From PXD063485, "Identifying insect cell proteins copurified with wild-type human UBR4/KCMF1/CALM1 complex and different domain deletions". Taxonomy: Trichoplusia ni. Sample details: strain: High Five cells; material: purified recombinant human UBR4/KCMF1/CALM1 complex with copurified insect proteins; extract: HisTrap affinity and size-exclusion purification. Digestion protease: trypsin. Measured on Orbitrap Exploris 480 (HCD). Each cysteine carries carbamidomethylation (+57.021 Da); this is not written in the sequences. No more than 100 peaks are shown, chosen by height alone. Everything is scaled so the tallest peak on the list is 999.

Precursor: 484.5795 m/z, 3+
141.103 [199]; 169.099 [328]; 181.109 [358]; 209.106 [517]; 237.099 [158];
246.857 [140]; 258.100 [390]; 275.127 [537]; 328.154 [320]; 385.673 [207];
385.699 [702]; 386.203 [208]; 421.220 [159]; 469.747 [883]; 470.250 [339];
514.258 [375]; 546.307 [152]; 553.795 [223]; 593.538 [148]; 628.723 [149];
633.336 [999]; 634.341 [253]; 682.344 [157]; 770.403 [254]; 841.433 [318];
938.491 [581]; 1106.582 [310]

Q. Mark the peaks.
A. 633.336: y6, 469.747: y9++, 385.699: y7++, 938.491: y9, 275.127: b2, 209.106: int. HA, 514.258: b5, 181.109: int. HA-CO, 470.250: y9++ isotope, 169.099: int. AP, 328.154: b3-H2O, 841.433: y8, 1106.582: y11, 770.403: y7, 634.341: y6 isotope, 553.795: y11++, 386.203: y7++ isotope, 141.103: int. AP-CO, 421.220: y8++, 682.344: b7, 546.307: y5

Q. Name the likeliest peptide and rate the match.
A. HHAPAPAHSNVSAR, near certain, 99%

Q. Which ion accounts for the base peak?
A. What appears at m/z 633.336 is y6, namely the last 6 residues (SNVSAR), charge 1+.

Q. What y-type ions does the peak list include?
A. y5, y6, y7, y8, y9 and y11.

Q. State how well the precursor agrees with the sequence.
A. Theoretical m/z 484.5799; mass error -0.8 ppm.